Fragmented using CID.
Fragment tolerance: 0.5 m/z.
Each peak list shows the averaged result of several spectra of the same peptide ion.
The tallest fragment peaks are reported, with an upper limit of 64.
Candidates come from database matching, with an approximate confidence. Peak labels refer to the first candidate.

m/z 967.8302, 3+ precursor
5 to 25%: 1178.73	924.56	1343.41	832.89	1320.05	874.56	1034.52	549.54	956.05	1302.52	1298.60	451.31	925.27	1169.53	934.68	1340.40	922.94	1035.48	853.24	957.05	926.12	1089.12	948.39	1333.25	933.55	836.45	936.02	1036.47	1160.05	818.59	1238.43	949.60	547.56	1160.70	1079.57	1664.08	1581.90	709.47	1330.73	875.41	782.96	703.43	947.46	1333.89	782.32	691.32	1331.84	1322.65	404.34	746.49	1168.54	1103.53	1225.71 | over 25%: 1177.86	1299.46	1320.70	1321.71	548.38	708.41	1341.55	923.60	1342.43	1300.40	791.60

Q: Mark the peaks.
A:
y1	451.31
y2	548.38
y3	708.41
y4	836.45
y5	923.60
y11	1581.90
y11++	791.60
y14++	934.68
b1	404.34
b4	703.43
b6	947.46
b7	1034.52
b10	1320.70
b13++	832.89
b15++	933.55
b19++	1177.86
b19-H2O++	1168.54
b5 or y4-H2O	818.59
y2 iso1	549.54
y5 iso1	924.56
b7 iso1	1035.48
b10 iso1	1321.71

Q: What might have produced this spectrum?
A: [iTRAQ8plex]-VAEVDESGTQPFVDSLSQC[Carbamidomethyl]PK[iTRAQ8plex], secure

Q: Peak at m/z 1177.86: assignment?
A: m/z 1177.86 is b19++: the first 19 residues (VAEVDESGTQPFVDSLSQC), charge 2+.

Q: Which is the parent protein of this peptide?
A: Delta-1-pyrroline-5-carboxylate dehydrogenase 12A1, mitochondrial (ALDH12A1, Q8VZC3), residues 82 to 102.